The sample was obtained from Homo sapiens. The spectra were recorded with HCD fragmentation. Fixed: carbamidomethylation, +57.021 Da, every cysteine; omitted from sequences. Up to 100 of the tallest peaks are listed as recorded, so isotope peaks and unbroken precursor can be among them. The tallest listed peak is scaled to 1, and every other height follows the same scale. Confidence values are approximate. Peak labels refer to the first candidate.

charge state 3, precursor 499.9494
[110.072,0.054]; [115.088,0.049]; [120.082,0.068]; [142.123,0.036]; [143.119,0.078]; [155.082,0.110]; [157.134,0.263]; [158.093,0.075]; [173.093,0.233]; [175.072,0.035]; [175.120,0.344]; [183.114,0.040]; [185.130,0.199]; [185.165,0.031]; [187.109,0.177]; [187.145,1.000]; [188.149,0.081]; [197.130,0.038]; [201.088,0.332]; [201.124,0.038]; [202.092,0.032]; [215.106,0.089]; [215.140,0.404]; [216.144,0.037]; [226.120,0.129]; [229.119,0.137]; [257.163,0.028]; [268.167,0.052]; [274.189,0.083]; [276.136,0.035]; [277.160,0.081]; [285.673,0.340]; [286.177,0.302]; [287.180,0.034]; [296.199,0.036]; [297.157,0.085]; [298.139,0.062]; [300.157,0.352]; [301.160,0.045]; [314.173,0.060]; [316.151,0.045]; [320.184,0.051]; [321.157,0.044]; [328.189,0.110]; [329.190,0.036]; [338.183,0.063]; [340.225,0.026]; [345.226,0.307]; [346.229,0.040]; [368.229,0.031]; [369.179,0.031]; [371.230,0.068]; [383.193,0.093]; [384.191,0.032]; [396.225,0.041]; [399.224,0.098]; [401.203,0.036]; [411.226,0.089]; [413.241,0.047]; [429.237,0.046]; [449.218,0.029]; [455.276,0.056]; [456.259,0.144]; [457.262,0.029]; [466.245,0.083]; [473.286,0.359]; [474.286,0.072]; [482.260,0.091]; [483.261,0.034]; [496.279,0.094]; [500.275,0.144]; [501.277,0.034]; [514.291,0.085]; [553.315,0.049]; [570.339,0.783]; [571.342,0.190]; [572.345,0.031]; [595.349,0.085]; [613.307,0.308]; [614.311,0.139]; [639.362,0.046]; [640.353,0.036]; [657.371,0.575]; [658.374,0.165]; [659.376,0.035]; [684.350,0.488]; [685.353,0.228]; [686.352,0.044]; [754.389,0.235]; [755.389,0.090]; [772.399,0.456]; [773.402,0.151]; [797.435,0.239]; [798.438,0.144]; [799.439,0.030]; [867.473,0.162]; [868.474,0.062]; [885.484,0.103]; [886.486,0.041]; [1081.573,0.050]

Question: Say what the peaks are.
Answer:
175.120	y1 +R
274.189	y2 +V
345.226	y3 +A
473.286	y4 +Q
570.339	y5 +P
285.673	y5²⁺
657.371	y6 +S
772.399	y7 +D
885.484	y8 +L
215.140	b2 +TL
514.291	b5 +AID
158.093	y1-NH3
257.163	y2-NH3
455.276	y4-H2O
456.259	y4-NH3
553.315	y5-NH3
277.160	y5-NH3²⁺
639.362	y6-H2O
320.184	y6-H2O²⁺
754.389	y7-H2O
867.473	y8-H2O
1081.573	y10-H2O
197.130	b2-H2O
268.167	b3-H2O
496.279	b5-H2O
595.349	b6-H2O
187.145	a2
157.134	int(LA-CO)
185.130	int(LA)
187.109	int(DV-CO)
201.124	int(ID-CO)
215.106	int(DV)
226.120	int(PQ)
229.119	int(ID)
297.157	int(PQA)
298.139	int(LDS-H2O)
300.157	int(AID)
316.151	int(LDS)
328.189	int(IDV)
384.191	int(SPQA)
396.225	int(PQAV)
399.224	int(AIDV)
413.241	int(LAID)
188.149	a2 iso1
216.144	b2 iso1
301.160	int(AID) iso1
329.190	int(IDV) iso1
346.229	y3 iso1
457.262	y4-NH3 iso1
474.286	y4 iso1
571.342	y5 iso1
572.345	y5 iso2
658.374	y6 iso1
659.376	y6 iso2
755.389	y7-H2O iso1
773.402	y7 iso1
868.474	y8-H2O iso1
886.486	y8 iso1

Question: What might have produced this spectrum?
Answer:
1. TLAIDVLDSPQAVR (0.99)

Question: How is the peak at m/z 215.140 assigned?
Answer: That's b2 at m/z 215.140, in other words the first 2 residues (TL), charge 1+.

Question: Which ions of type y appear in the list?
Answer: y1, y2, y3, y4, y5, y6, y7 and y8.